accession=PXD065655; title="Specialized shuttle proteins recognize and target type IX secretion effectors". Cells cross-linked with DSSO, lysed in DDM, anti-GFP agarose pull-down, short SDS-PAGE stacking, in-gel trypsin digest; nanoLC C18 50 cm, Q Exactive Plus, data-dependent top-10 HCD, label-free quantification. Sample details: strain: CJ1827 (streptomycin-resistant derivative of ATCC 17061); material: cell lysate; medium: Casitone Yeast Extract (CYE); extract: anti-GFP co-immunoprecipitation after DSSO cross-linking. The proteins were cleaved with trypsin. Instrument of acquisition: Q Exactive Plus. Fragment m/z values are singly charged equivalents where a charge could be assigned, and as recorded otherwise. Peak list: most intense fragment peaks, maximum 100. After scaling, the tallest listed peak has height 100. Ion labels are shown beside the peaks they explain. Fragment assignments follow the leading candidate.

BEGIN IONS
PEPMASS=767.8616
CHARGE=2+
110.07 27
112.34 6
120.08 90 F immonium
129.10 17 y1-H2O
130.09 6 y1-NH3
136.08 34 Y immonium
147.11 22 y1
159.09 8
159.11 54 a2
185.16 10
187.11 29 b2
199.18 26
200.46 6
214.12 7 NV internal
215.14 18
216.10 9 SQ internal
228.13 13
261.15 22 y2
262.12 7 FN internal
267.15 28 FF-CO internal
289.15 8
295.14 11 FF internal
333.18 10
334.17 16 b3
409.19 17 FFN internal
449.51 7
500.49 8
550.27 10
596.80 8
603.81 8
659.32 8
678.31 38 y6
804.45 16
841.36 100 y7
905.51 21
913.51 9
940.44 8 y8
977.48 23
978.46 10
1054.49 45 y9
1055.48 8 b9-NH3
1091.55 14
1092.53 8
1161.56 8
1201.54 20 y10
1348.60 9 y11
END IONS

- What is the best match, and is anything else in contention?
  SVFFNVYSQSDNK
Conf.: high, 99%

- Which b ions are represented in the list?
  b2 and b3.

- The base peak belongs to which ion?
  You are looking at y7 at m/z 841.36, which corresponds to the last 7 residues (YSQSDNK), charge 1+.

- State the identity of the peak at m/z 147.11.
  The annotation at m/z 147.11 is y1, which stands for the last residue (K), charge 1+.

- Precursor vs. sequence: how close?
  The calculated m/z equals 767.8623; accordingly, the error equals -0.9 ppm.